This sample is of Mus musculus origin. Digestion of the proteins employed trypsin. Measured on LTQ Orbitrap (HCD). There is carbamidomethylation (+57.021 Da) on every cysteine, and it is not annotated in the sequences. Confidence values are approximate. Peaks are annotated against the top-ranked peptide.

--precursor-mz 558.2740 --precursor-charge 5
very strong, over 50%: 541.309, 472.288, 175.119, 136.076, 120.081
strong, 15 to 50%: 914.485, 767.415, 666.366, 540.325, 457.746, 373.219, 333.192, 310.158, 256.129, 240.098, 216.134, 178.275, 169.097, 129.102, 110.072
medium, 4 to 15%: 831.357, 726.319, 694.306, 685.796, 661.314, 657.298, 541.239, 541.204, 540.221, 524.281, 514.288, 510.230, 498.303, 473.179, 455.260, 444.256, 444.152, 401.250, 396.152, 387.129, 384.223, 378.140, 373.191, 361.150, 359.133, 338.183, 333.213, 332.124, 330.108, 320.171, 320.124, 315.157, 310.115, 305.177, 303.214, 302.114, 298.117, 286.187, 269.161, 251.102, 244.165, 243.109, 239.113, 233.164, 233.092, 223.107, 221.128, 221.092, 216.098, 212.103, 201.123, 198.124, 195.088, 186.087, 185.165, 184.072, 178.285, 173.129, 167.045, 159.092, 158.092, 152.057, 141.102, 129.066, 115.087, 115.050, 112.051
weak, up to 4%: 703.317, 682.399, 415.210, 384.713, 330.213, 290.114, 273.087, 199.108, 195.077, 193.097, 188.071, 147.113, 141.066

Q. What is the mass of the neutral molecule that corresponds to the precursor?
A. 2786.334 Da, found by subtracting 1.00728 from the m/z and multiplying the difference by 5.

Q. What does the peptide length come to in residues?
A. 24 residues in total.

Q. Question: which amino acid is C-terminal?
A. R, arginine.

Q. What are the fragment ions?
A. y1 +R at 175.119; y4 +PSL at 472.288; y5++ +H at 305.177; y6 +G at 666.366; y7 +T at 767.415; y8 +F at 914.485; y8++ at 457.746; y9++ +L at 514.288; b2 +SI at 201.123; b3 +H at 338.183; b5 +GD at 510.230; b6 +F at 657.298; b14++ at 831.357; y1-NH3 at 158.092; y4-NH3 at 455.260; b3-H2O at 320.171; b7-H2O at 726.319; b12-NH3++ at 694.306; a2 at 173.129; internal-HGD at 310.115; internal-GDF at 320.124; internal-CVL at 373.191; imm(H) at 110.072; imm(F) at 120.081

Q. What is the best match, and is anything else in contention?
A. SIHGDFSNDFRQPCVLFTGHPSLR
Match confidence: 99%

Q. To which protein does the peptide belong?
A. Integrator complex subunit 9 (Ints9, Q8K114), residues 378 to 401.

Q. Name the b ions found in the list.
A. b2, b3, b5, b6 and b14.

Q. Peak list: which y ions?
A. y1, y4, y5, y6, y7, y8 and y9.

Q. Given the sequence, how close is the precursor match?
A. Referenced to the computed m/z of 558.2742, the error is -0.4 ppm.